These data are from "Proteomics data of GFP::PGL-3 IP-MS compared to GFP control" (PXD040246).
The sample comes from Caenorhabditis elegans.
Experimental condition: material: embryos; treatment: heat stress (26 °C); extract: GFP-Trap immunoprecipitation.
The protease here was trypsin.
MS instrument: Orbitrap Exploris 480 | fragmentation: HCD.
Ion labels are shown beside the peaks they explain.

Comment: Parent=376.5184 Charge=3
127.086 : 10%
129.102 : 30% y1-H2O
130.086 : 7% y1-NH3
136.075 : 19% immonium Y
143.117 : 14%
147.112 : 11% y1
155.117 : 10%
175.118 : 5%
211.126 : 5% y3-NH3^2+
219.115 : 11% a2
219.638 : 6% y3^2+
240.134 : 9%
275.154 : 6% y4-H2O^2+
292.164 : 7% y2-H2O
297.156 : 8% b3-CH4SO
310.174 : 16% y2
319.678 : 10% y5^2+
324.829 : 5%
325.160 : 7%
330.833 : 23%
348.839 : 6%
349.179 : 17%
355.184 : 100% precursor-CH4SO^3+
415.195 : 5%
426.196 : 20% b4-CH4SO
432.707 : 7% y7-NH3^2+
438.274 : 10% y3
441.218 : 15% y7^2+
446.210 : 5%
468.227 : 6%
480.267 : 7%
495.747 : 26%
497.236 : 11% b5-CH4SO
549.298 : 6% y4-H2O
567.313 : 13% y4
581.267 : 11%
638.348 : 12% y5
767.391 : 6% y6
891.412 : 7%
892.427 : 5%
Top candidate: M[Oxidation]VNEAEKYK
Assignment confidence: almost certain, 99%
Mods: oxidation on M1 | Chemical formula: C48H78N12O17S | Theoretical neutral mass: 1126.5329 Da | Mass error: +0.5 ppm | Explained intensity: 65% | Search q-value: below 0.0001 | Taxon: Caenorhabditis elegans | Precursor neutral mass: 1126.533 Da